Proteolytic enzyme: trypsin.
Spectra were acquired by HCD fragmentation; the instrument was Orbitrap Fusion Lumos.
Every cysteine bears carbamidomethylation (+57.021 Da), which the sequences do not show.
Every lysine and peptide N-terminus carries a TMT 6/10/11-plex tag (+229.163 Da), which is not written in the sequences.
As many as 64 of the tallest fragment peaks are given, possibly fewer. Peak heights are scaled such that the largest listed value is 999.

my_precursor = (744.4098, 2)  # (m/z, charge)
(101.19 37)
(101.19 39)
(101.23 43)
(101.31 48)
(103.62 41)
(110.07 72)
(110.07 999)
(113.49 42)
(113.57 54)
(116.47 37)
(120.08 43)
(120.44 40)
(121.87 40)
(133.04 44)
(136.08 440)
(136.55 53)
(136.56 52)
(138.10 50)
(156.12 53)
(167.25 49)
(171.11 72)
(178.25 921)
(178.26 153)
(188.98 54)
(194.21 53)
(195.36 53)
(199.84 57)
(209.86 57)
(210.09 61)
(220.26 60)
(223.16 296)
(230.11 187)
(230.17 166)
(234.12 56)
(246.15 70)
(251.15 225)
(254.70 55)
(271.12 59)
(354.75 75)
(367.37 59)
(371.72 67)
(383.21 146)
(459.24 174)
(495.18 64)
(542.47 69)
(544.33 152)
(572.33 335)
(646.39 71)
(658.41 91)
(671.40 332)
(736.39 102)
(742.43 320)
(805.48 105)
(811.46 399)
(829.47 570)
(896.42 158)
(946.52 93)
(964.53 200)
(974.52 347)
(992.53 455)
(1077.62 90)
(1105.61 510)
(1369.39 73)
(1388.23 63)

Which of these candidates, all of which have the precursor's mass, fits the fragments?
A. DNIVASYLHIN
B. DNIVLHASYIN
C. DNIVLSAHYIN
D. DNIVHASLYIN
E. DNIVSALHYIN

It is A, DNIVASYLHIN.

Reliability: 99%
Assigned peaks: immonium H 110.07, immonium Y 136.08, internal-VA 171.11, internal-LH-CO 223.16, intact tag 230.17, y2 246.15, internal-LH 251.15, y3 383.21, b2 459.24, a3 544.33, b3 572.33, b4 671.40, b5 742.43, b6-H2O 811.46, b6 829.47, a7 964.53, b7-H2O 974.52, b7 992.53, a8 1077.62, b8 1105.61